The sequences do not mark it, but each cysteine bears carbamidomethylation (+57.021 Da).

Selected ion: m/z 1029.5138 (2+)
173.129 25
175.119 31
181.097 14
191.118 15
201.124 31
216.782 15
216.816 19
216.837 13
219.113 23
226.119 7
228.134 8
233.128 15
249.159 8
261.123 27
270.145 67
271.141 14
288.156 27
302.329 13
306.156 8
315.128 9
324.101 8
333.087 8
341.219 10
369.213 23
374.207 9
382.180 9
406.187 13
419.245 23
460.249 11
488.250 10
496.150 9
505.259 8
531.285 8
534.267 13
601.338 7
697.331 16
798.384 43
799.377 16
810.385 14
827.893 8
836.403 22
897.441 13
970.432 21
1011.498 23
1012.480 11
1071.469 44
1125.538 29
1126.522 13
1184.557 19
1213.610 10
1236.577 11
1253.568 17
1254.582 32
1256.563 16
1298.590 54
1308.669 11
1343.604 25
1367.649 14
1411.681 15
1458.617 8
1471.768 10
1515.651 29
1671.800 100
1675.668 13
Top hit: SLSVPYINLTCGTFVCAR (almost certain)
Elemental formula: C90H144N24O27S2; Calculated monoisotopic mass: 2057.0074 Da; Precursor mass error: +2.7 ppm; Backbone bonds with an ion: 12 of 17; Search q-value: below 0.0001
Fragment annotation: y1 (175.119) | y3 (406.187) | y4 (505.259) | y7 (810.385) | y8 (970.432) | y9 (1071.469) | y10 (1184.557) | y11 (1298.590) | y12 (1411.681) | y14 (1671.800) | y14²⁺ (836.403) | b2 (201.124) | b3 (288.156) | y14-NH3²⁺ (827.893) | b3-H2O (270.145) | b4-H2O (369.213) | a2 (173.129) | internal IN (228.134) | internal PY-CO (233.128) | internal PY (261.123) | internal INL (341.219) | internal PYI (374.207) | internal PYIN (488.250) | internal PYINL (601.338)

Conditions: The sample was sourced from Giardia duodenalis assemblage B. Trophozoite pellets lysed in 8 M urea, reduced, alkylated, acetone precipitated, trypsin digested; 500 ng injected in triplicate on EASY-nLC 1000 C18 60 min gradient, Q Exactive HF, top-15 data-dependent acquisition. Conditions of this sample: strain: WBC6; material: trophozoites; genotype: wild type (untransfected); medium: modified TYI-S-33. The proteins had been digested by trypsin. Precursors were fragmented using HCD; instrument: Q Exactive HF.